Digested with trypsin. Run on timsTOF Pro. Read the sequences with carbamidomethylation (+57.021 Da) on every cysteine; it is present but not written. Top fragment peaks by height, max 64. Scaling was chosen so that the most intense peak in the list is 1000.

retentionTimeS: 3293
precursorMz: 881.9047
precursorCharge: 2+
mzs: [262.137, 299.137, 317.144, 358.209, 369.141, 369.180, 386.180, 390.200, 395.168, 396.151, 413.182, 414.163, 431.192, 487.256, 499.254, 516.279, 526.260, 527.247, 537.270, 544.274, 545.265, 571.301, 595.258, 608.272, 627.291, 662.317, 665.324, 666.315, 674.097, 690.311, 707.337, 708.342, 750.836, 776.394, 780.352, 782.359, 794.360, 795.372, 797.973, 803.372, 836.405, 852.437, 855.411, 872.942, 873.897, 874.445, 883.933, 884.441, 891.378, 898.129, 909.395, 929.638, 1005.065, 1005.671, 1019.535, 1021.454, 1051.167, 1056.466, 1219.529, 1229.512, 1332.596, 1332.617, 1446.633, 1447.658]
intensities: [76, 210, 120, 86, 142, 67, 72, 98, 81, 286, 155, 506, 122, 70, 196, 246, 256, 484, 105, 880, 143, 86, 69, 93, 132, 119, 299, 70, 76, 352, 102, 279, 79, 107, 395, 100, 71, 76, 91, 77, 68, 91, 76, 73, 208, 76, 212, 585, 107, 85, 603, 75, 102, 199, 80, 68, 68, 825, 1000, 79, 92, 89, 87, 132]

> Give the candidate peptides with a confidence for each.
#1 SASANIYFEDQFQDK, 0.99

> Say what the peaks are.
m/z 262.14: y2
m/z 299.14: b4-H2O
m/z 317.14: b4
m/z 390.20: y3
m/z 413.18: b5-H2O
m/z 414.16: b5-NH3
m/z 431.19: b5
m/z 516.28: a6
m/z 526.26: b6-H2O
m/z 527.25: b6-NH3
m/z 537.27: y4
m/z 544.27: b6
m/z 665.32: y5
m/z 690.31: b7-NH3
m/z 707.34: b7
m/z 750.84: y12-NH3 2+
m/z 780.35: y6
m/z 794.36: y13-NH3 2+
m/z 836.41: b8-H2O
m/z 891.38: y7-H2O
m/z 909.40: y7
m/z 1056.47: y8
m/z 1219.53: y9
m/z 1332.62: y10
m/z 1446.63: y11

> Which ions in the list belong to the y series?
y2, y3, y4, y5, y6, y7, y8, y9, y10 and y11.

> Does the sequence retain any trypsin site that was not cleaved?
None present.

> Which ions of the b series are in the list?
b4, b5, b6 and b7.

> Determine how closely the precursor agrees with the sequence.
Error in ppm: +5.8 (calculated m/z 881.8996).